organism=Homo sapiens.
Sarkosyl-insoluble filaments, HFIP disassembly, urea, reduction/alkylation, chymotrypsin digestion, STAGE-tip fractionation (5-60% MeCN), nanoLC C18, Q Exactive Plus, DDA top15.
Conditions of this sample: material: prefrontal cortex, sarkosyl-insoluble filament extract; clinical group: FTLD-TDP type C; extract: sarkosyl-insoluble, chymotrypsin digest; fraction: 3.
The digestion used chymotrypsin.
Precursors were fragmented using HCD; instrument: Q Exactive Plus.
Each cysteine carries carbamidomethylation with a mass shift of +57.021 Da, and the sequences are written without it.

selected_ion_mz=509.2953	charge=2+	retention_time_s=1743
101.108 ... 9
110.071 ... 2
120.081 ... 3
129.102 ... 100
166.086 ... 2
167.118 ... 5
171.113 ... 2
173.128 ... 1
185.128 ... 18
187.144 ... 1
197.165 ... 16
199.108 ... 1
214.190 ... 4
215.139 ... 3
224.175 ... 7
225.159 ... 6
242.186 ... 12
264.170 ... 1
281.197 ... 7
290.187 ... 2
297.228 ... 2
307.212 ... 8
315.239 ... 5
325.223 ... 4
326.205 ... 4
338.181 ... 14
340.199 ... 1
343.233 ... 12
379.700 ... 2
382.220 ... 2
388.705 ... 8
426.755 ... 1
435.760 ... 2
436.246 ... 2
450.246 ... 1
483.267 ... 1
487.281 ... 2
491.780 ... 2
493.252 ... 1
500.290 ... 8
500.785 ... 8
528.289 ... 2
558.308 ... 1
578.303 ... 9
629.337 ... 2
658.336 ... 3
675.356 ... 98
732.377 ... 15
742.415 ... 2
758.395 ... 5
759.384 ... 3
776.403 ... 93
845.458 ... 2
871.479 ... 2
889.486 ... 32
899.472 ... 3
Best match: KITPGARGAF, 0.99
Modifications: none; Theoretical neutral mass: 1016.5767 Da; Precursor error: -0.7 ppm; Intensity explained: 64%; Bond coverage: 6 of 9; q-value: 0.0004; From protein: 2',3'-cyclic-nucleotide 3'-phosphodiesterase (CNP, P09543)
Fragment matches:
101.108,a1
120.081,imm F
166.086,y1
171.113,int. TP-CO
187.144,int. IT-CO
199.108,int. TP
214.190,a2
215.139,int. IT
224.175,b2-H2O
225.159,b2-NH3
242.186,b2
315.239,a3
325.223,b3-H2O
326.205,b3-NH3
338.181,y7^2+
343.233,b3
379.700,y8-H2O^2+
382.220,int. PGAR
388.705,y8^2+
426.755,b9^2+
436.246,y9-H2O^2+
450.246,y4
500.290,precursor-H2O^2+
500.785,precursor-NH3^2+
578.303,y6
658.336,y7-NH3
675.356,y7
758.395,y8-H2O
776.403,y8
871.479,y9-H2O
889.486,y9